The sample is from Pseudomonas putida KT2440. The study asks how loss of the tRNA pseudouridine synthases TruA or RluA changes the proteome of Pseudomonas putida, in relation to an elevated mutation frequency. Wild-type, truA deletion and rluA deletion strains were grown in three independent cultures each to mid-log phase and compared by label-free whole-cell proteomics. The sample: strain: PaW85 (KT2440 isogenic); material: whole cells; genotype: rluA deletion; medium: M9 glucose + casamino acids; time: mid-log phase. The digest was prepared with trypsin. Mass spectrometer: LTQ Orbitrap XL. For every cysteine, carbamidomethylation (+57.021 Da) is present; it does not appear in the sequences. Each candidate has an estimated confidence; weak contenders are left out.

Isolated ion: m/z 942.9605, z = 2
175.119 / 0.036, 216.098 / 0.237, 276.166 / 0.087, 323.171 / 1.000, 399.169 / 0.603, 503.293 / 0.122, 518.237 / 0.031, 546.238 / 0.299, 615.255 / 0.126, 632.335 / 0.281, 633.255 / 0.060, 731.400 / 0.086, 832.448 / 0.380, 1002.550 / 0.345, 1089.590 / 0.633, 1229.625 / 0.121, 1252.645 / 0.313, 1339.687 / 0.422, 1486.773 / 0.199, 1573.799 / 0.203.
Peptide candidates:
* (-17.03)-QVGMFSYSGLTVEQVTR | 0.99
Modifications: cyclisation to pyroglutamate on the N-terminus
Share of listed intensity explained: 67%
Bonds covered: 11 of 16
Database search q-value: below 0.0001
Source protein: Aminotransferase (tyrB, Q88LG1)
Location: 346-362
Taxon: Pseudomonas putida
Neutral mass: 1883.906 Da
Residues whose order the peaks leave open: Q1-M4, G9-L10, Q14-V15
Labelled peaks: y1 175.12, y2 276.17, b4 399.17, y4 503.29, b5 546.24, b6-H2O 615.26, y5 632.34, y6 731.40, y7 832.45, y9 1002.55, y10 1089.59, y11 1252.65, y12 1339.69